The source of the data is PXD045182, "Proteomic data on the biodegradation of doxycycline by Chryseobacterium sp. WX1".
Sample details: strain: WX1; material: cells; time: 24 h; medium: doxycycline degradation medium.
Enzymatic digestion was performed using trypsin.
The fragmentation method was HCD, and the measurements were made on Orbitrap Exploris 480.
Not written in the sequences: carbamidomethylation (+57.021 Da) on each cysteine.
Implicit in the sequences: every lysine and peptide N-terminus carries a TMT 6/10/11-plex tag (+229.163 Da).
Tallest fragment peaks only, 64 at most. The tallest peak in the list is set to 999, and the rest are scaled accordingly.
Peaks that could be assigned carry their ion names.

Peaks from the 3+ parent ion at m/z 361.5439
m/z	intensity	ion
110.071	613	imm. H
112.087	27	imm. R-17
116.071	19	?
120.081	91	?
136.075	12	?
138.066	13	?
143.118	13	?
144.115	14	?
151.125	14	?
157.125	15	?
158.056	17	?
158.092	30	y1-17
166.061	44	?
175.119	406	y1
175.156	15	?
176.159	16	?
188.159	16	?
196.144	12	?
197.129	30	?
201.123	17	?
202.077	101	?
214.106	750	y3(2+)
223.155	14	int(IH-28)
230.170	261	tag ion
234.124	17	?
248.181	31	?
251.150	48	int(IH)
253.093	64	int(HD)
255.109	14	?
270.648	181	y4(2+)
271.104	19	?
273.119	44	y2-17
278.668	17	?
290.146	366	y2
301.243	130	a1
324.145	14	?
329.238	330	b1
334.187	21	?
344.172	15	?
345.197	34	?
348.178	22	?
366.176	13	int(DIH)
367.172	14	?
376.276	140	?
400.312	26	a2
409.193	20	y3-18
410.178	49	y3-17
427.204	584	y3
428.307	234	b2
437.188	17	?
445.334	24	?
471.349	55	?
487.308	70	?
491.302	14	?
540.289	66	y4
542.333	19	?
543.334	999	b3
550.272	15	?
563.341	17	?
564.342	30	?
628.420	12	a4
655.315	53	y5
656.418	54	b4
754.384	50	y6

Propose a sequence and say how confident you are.
VVDIHDR - 0.99

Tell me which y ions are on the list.
y1, y2, y3, y4, y5 and y6.

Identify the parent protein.
Ketoacyl-ACP synthase III (EU348_22060, A0A411DTK9, Chryseobacterium indologenes), residues 168 to 174; number of other genes with the same peptide: 5.

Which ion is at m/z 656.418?
m/z 656.418 is due to b4, that is, the first 4 residues (VVDI), charge 1+.

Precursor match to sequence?
Calc. m/z 361.5434, error +1.5 ppm.